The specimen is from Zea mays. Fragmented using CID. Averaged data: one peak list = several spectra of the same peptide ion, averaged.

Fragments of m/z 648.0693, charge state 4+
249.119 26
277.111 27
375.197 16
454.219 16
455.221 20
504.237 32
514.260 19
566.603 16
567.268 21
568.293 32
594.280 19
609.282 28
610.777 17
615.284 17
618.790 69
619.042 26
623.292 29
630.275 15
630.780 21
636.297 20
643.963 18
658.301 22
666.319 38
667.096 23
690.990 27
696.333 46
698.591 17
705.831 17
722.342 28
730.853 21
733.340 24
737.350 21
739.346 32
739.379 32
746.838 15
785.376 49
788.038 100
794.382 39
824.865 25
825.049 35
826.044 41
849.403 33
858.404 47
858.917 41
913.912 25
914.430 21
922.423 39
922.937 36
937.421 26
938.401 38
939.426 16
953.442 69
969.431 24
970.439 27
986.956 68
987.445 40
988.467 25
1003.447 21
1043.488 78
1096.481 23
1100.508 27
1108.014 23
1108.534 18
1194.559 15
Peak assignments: 568.29 (y4), 953.44 (y7 +QQE), 1194.56 (y9 +QL), 666.32 (y10(2+) +H), 794.38 (y12(2+) +QQ), 858.40 (y13(2+) +Q), 922.42 (y14(2+) +Q), 615.28 (y14(3+)), 986.96 (y15(2+) +E), 658.30 (y15(3+)), 1043.49 (y16(2+) +L), 1108.01 (y17(2+) +E), 788.04 (y18(3+) +F), 623.29 (y19(4+) +Q), 375.20 (b3 +VQF), 504.24 (b4 +E), 785.38 (y12-18(2+)), 849.40 (y13-18(2+)), 913.91 (y14-17(2+)), 858.92 (y13(2+) 13C), 922.94 (y14(2+) 13C), 987.45 (y15(2+) 13C), 1108.53 (y17(2+) 13C)
Putative peptide: VQFELEQQQQHQLQQEQHQR (confidence 0.99)
Elemental formula: C109H169N37O37; Calculated monoisotopic mass: 2588.2480 Da; Explained intensity: 47%; Cleavages seen: 12 of 19; Order taken from the database: Q12-L13, Q14-E16, Q17-R20